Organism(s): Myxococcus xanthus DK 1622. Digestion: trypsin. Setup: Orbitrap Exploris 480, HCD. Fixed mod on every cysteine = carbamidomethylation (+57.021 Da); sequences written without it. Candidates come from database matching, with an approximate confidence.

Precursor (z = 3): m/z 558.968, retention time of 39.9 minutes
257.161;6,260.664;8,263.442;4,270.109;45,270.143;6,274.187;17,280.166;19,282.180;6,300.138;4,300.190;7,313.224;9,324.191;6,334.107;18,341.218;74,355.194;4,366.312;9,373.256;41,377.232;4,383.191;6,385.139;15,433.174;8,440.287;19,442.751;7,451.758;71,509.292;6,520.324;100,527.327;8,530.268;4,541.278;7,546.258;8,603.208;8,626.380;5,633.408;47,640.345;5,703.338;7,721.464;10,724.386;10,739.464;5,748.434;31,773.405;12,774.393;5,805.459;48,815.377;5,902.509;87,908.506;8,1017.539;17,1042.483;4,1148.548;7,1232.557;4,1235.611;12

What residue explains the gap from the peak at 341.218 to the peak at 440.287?
Observed 99.069, residue mass 99.068, matched to valine (V).

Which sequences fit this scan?
NLLVSMDPGDLFVVR
Certainty: 99%

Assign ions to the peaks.
y2-NH3 at 257.161, y4 2+ at 260.664, internal DPG at 270.109, y2 at 274.187, internal LVS-H2O at 282.180, internal LVS at 300.190, a3 at 313.224, b3-NH3 at 324.191, internal SMD at 334.107, b3 at 341.218, y3 at 373.256, internal PGDL at 383.191, internal VSMD at 433.174, b4 at 440.287, y8-H2O 2+ at 442.751, y8 2+ at 451.758, y4 at 520.324, y5 at 633.408, b6-H2O at 640.345, y13 2+ at 724.386, y6 at 748.434, y7 at 805.459, y8 at 902.509, y9 at 1017.539, b10 at 1042.483, y11 at 1235.611

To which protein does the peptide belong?
carbonic anhydrase (cynT, Q1D328), residues 47 to 61.

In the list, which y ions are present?
y2, y3, y4, y5, y6, y7, y8, y9, y11 and y13.

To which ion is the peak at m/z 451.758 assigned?
Ion y8 2+ is the peak at m/z 451.758: the last 8 residues (PGDLFVVR), charge 2+.

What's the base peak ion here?
Peak at m/z 520.324, assigned y4: the last 4 residues (FVVR), charge 1+.